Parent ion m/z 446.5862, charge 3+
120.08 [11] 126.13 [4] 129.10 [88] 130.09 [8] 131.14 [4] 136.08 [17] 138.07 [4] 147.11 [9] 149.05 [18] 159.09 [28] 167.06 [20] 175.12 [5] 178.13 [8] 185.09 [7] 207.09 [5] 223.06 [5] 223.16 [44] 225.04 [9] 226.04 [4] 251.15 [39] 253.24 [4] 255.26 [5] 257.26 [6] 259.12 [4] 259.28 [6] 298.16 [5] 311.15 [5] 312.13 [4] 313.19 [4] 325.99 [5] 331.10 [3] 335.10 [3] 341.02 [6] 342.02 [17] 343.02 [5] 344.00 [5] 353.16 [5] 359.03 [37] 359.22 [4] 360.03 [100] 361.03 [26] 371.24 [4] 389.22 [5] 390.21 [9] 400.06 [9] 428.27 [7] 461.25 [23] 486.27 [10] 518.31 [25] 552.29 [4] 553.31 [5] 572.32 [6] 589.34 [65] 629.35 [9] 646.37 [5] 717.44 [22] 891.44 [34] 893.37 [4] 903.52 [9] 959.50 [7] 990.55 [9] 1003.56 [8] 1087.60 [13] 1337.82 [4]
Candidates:
#1 HLPSWKAGTGRK (confidence 99%)
Calculated monoisotopic mass: 1336.7364 Da; Explained intensity: 41%; Bond coverage: 7 of 11; Protein match: Zinc finger protein 22 (ZNF22, P17026)
Annotation: 129.10 = y1-H2O, 130.09 = y1-NH3, 147.11 = y1, 159.09 = imm(W), 223.16 = a2, 251.15 = b2, 359.22 = y7++, 518.31 = y5, 572.32 = y6-NH3, 589.34 = y6, 717.44 = y7, 903.52 = y8, 990.55 = y9, 1087.60 = y10

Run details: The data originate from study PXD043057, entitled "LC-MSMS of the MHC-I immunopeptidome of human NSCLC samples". This sample is of Homo sapiens origin. Experimental condition: material: lung tumor tissue; clinical group: non-small cell lung carcinoma; extract: MHC class I immunoprecipitation (W6/32), eluted peptides. Protease: none. Instrument: orbitrap.